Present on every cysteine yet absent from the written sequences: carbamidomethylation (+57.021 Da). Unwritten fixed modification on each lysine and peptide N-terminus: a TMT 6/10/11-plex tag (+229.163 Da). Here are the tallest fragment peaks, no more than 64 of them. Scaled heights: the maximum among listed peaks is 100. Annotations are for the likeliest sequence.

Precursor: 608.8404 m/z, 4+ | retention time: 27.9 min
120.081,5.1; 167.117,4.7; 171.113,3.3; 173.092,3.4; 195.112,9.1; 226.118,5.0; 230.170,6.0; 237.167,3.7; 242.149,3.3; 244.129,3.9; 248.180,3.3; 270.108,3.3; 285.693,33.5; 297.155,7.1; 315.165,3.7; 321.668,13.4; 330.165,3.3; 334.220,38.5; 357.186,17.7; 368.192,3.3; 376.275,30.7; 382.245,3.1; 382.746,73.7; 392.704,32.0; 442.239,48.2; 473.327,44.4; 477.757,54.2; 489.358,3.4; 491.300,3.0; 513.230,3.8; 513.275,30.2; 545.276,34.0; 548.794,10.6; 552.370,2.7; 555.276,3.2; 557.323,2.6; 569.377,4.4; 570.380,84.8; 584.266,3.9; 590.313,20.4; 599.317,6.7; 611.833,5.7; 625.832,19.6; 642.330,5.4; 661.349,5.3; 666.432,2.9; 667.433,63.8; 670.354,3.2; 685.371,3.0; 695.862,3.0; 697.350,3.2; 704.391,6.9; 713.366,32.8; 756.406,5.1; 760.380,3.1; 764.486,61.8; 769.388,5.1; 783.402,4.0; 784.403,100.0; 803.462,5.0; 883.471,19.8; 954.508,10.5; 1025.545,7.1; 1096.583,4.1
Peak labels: 376.275: y1 +K; 473.327: y2 +P; 237.167: y2++; 570.380: y3 +P; 285.693: y3++; 667.433: y4 +P; 334.220: y4++; 764.486: y5 +P; 382.746: y5++; 545.276: b3 +EAD; 642.330: b4 +P; 713.366: b5 +A; 784.403: b6 +A; 883.471: b7 +V; 954.508: b8 +A; 1025.545: b9 +A; 1096.583: b10 +A; 552.370: y3-H2O; 685.371: a5; 756.406: a6; 167.117: int. PP-CO; 171.113: int. AV; 173.092: int. AT; 195.112: int. PP; 226.118: int. AAT-H2O; 242.149: int. AAV; 244.129: int. AAT; 315.165: int. AAAT; 330.165: int. SEL; 230.170: intact tag
Plausible peptides: {"EADPAAVAAATAASELPPPPK": "99%"}
Mods: only the fixed ones; Molecular formula: C103[13C]8H180N24[15N]2O34; Calculated mass: 2431.3364 Da; Precursor mass error: -1.6 ppm; Bonds covered: 13 of 20; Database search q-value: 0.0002; From protein: Uncharacterized protein (CTHT_0060070, G0SEX8); Protein positions: 92-112; Species: Chaetomium thermophilum; Observed mass: 2431.332 Da; Order not fixed by the main ion series: E1-D3, T11-L16

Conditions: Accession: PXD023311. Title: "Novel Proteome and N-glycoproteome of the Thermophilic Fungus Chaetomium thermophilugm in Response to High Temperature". Organism: Thermochaetoides thermophila. Recorded for this sample: strain: CGMCC 3.17990; material: mycelium; medium: CCM medium; time: 3 days growth; temperature: 30, 50 and 55 °C mixed in one TMT set; fraction: 14. Enzymatic digestion was performed using trypsin. Tandem mass spectra were obtained on Q Exactive Plus by means of HCD fragmentation.